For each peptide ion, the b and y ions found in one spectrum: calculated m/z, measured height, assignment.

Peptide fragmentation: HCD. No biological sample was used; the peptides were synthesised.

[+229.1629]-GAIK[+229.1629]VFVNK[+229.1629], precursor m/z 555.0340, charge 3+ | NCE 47
358.229 999 b2; 471.313 699 b3; 490.319 699 y2
414.789 599 b4++; 376.276 569 y1; 736.456 470 y4
287.192 430 b1; 589.387 430 y3; 464.323 320 b5++
537.857 300 b6++; 835.524 240 y5; 120.081 140 imm F
828.571 140 b4; 653.437 100 y7++; 587.392 70 b7++
596.895 50 y6++; 927.639 50 b5; 1074.708 50 b6

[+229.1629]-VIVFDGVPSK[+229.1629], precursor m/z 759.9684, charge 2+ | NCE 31
560.361 999 y3; 716.450 579 y5; 803.486 539 b5
959.576 480 b7; 329.239 370 b1; 442.323 360 b2
541.391 360 b3; 978.546 280 y7; 1190.698 260 y9
1077.614 220 y8; 831.477 180 y6; 860.508 150 b6
688.460 130 b4; 376.276 100 y1; 659.429 40 y4
463.308 20 y2; 1143.661 10 b9

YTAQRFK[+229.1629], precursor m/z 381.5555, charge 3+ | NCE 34
490.298 999 y6++; 439.774 809 y5++; 376.276 120 y1
523.344 110 y2; 404.256 90 y4++; 265.118 30 b2
340.226 30 y3++

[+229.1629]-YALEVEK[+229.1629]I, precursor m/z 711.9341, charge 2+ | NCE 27
646.387 999 b7++; 706.397 819 b4; 393.234 739 b1
489.360 729 y2; 464.271 629 b2; 717.471 549 y4
1030.635 529 y7; 934.508 480 b6; 577.355 470 b3
846.513 470 y5; 618.402 390 y3; 959.597 390 y6

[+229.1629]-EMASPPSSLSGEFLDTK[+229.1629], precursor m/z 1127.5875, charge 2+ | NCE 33
648.322 999 b4; 477.323 759 y2; 803.930 539 y13++
561.290 490 b3; 490.253 300 b2; 359.213 260 b1
1606.853 210 y13; 376.276 160 y1; 592.350 150 y3
1125.599 120 y8; 852.503 110 y5; 705.434 90 y4
1038.567 80 y7; 1509.800 70 y12; 1016.492 60 b8
1777.852 50 b15; 745.375 40 b5; 929.460 40 b7
1129.576 40 b9; 1238.683 40 y9; 1325.715 40 y10
1693.885 40 y14; 1216.608 30 b10; 1402.672 30 b12
1412.747 30 y11; 847.446 20 y14++; 981.545 20 y6
1764.922 20 y15; 1549.741 10 b13

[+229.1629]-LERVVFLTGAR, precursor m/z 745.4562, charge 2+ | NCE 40
175.119 999 y1; 343.254 280 b1; 472.297 220 b2
509.811 170 y9++; 622.882 160 b9++; 862.515 160 y8
487.305 150 b6++; 763.446 130 y7; 303.178 120 y3
628.398 120 b3; 664.378 120 y6; 658.400 100 b10++
404.225 90 y4; 543.847 80 b7++; 413.771 70 b5++
517.309 70 y5; 594.371 70 b8++; 246.156 60 y2
973.603 60 b6; 1244.756 60 b9; 574.333 50 y10++
826.535 30 b5; 1086.687 30 b7; 1187.735 30 b8

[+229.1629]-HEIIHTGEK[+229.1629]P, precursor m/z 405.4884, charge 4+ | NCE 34
116.071 999 y1; 609.356 629 b3; 722.440 589 b4
496.272 539 b2; 367.229 420 b1; 473.328 350 y2
430.253 280 b5++; 184.118 190 b1++; 573.809 160 b8++
287.171 140 b5+++; 305.182 140 b3++; 509.288 130 b7++
501.961 120 b9+++; 659.393 120 y4; 248.639 110 b2++
339.861 110 b7+++; 320.854 80 b6+++; 382.875 80 b8+++
480.777 80 b6++; 361.724 70 b4++; 449.253 60 y6++
760.440 60 y5; 602.371 50 y3; 237.168 20 y2++
562.337 20 y8++; 505.795 10 y7++; 859.499 10 b5